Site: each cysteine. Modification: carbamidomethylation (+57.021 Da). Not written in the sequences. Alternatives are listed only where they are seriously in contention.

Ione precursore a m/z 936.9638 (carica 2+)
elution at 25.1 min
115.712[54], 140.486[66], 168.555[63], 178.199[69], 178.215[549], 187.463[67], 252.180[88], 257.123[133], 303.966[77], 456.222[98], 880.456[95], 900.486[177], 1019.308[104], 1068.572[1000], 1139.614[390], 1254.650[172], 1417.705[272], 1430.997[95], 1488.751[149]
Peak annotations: y11 1068.572; y12 1139.614; y14 1417.705; y9 900.486; y13 1254.650; y15 1488.751; b3 257.123; b5 456.222
Match: GAQQAYDAPAPSRGSVQVA
How sure: 0.90
Also possible: none in contention
Chemical formula: C79H125N25O28
Calculated mass: 1871.9126 Da
Bond coverage: 7 of 18
Stretches of unproven order: G1-Q3, P9-A10, P11-A19

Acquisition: Sample details: run type: standard; material: synthetic tryptic peptide pool. Measured on Orbitrap Fusion ETD (HCD). The sample consists of synthetic peptides.